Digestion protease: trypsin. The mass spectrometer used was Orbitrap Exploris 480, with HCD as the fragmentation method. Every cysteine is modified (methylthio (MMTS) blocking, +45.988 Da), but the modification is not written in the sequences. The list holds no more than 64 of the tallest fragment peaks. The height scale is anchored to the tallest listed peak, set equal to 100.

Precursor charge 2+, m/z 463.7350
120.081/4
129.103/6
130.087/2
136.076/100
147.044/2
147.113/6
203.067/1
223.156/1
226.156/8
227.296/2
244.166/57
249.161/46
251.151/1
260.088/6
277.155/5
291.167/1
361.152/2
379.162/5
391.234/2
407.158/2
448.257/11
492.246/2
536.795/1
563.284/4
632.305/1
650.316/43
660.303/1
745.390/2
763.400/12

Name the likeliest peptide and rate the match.
YLSDGFPK
Certainty: confident, 99%

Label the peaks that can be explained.
147.113 -> y1 +K | 244.166 -> y2 +P | 391.234 -> y3 +F | 448.257 -> y4 +G | 563.284 -> y5 +D | 650.316 -> y6 +S | 763.400 -> y7 +L | 277.155 -> b2 +YL | 129.103 -> y1-H2O | 130.087 -> y1-NH3 | 226.156 -> y2-H2O | 632.305 -> y6-H2O | 745.390 -> y7-H2O | 249.161 -> a2 | 203.067 -> int. SD | 260.088 -> int. SDG | 407.158 -> int. SDGF | 120.081 -> immonium F | 136.076 -> immonium Y

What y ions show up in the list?
y1, y2, y3, y4, y5, y6 and y7.

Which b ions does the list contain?
b2.

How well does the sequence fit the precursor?
Error in ppm: +1.0 (calculated m/z 463.7345).